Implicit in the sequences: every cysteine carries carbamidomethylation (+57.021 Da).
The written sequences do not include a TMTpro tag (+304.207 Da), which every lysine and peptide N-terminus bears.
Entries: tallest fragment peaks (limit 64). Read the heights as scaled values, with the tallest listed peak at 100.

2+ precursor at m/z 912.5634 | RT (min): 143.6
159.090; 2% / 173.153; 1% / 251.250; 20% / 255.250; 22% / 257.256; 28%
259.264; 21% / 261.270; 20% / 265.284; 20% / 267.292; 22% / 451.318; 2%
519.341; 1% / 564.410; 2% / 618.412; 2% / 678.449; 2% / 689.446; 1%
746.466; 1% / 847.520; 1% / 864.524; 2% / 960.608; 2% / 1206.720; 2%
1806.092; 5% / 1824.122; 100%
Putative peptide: TLVAGTIWNLK 90%
Calculated monoisotopic mass: 1823.1166 Da
Precursor mass error: -2.4 ppm
Share of listed intensity explained: 43%
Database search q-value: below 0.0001
Precursor neutral mass: 1823.112 Da
Order not fixed by the main ion series: T1-L2
What each peak is: immonium W 159.09 | y(1) 451.32 | b(2) 519.34 | y(2) 564.41 | b(3) 618.41 | y(3) 678.45 | b(4) 689.45 | b(5) 746.47 | b(6) 847.52 | y(4) 864.52 | b(7) 960.61 | y(8) 1206.72 | p 1824.12

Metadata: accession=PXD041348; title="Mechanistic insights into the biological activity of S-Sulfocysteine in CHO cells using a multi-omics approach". Sampled organism(s): Cricetulus griseus. The sample: run type: fraction series; strain: CHO-K1 GS; material: cells; extract: tryptic peptides, high pH reversed-phase fraction; fraction: fraction 4. The protein sample was treated with trypsin for digestion. The data come from timsTOF Pro.